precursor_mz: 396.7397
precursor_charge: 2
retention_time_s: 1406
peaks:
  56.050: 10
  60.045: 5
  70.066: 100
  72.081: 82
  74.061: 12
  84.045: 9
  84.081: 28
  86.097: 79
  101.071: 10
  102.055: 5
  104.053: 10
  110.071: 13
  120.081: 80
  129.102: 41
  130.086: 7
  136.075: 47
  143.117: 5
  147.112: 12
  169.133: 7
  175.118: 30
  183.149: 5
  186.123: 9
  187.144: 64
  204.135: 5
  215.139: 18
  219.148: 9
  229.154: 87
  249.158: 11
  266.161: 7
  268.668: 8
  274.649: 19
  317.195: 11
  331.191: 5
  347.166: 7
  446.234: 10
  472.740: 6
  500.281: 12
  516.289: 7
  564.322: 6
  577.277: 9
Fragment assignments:
  70.066 Imm-P
  229.154 y(2)
  86.097 Imm-L/I
  84.081 Imm-K-NH3
  110.071 Imm-H
  266.161 b(2)
  564.322 b(5)
  331.191 b(6)^2+
Call: KHANIPL
Estimated probability: 80%
Next best: other (prob. 20%)
Neutral mass: 791.465 Da

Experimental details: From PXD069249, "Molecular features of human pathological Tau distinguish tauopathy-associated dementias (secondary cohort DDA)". Source organism: Homo sapiens. Experimental condition: material: brain tissue, Brodmann area 39; extract: sarkosyl-insoluble fraction; clinical group: corticobasal degeneration. Cleavage enzyme: trypsin. MS instrument: Q Exactive HF | fragmentation: HCD.